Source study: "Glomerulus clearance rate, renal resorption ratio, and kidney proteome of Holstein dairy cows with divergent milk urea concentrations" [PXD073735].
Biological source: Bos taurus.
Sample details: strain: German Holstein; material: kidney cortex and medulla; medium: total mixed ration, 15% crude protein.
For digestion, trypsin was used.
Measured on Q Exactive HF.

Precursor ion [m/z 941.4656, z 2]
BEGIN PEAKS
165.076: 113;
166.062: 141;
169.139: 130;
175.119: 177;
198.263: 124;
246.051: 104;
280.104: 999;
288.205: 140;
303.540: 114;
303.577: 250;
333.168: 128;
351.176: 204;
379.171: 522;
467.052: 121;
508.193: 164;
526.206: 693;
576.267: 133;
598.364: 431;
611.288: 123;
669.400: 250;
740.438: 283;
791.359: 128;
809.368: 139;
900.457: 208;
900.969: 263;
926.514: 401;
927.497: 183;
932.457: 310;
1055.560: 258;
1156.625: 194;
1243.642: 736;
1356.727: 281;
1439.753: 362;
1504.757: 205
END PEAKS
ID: (fo)-HNVM(ox)ISTEWAAPNVLR, fairly confident, 90%
Modifications: formylation on the N-terminus and oxidation on M4
Formula: C82H128N24O25S
Mass error: -1.9 ppm
Share of listed intensity explained: 74%
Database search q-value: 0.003
Protein match: Methanethiol oxidase (SELENBP1, Q2KJ32)
Protein positions: 196-211
Taxon: Bos taurus
Stretches of unproven order: P12-V14
Peaks accounted for:
175.119 → y1
288.205 → y2
598.364 → y5
669.400 → y6
740.438 → y7
926.514 → y8
1055.560 → y9
1156.625 → y10
1243.642 → y11
1356.727 → y12
166.062 → b1
280.104 → b2
379.171 → b3
526.206 → b4
1439.753 → y13-CH4SO
508.193 → b4-H2O
809.368 → b7-H2O
351.176 → a3
932.457 → p-H2O(2+)